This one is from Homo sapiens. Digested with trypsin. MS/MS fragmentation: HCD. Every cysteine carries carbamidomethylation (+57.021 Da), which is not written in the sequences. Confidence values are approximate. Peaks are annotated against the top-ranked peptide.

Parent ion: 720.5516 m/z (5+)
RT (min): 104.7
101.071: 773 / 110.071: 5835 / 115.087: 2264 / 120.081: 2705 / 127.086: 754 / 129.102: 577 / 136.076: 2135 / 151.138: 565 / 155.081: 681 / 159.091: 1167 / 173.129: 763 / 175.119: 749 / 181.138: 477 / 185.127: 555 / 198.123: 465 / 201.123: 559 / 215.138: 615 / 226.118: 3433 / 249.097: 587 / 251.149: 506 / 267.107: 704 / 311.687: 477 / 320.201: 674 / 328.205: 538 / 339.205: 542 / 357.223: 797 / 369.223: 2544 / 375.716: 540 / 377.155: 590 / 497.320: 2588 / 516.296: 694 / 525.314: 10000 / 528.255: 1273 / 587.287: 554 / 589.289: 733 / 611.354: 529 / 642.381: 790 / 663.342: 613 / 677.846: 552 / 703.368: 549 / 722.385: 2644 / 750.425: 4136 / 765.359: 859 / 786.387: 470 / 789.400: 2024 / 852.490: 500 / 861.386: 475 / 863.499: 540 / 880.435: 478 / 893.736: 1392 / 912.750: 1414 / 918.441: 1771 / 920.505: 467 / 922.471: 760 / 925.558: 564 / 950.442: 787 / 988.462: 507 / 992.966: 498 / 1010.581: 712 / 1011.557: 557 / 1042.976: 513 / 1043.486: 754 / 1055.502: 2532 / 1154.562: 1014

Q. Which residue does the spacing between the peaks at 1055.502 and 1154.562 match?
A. They sit 99.060 apart, and that matches valine (V) (residue mass 99.068).

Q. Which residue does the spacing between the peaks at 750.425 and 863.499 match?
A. The spacing comes out at 113.074. That corresponds to leucine or isoleucine (L/I), residue mass 113.084.

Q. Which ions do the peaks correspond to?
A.
- y1 +R, 175.12
- y3 +PP, 369.22
- y4 +F, 516.30
- y6 +SW, 789.40
- y7 +E, 918.44
- y8 +H, 1055.50
- y8^2, 528.26
- y9 +V, 1154.56
- y11^2 +SL, 677.85
- y17^2, 1042.98
- y22^3, 861.39
- y23^3 +P, 893.74
- y24^3 +G, 912.75
- y25^3 +L, 950.44
- b3 +RLS, 357.22
- b5 +PA, 525.31
- b6^2 +P, 311.69
- b7 +Q, 750.43
- b7^2, 375.72
- b8 +L, 863.50
- b2-NH3^2, 127.09
- a5, 497.32
- internal GP, 155.08
- internal LS-CO, 173.13
- internal PQ-CO, 198.12
- internal LS, 201.12
- internal PQ, 226.12
- internal HE-H2O, 249.10
- internal HE, 267.11
- imm(Q), 101.07
- imm(H), 110.07
- imm(F), 120.08
- imm(Y), 136.08
- imm(W), 159.09
- y17^2 M+1, 1043.49

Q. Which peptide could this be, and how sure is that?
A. RLSPAPQLGPSSDAHTSYYSESLVHESWFPPR [99%]

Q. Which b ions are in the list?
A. b3, b5, b6, b7 and b8.

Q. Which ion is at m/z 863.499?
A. That peak, m/z 863.499, is b8: the first 8 residues (RLSPAPQL), charge 1+.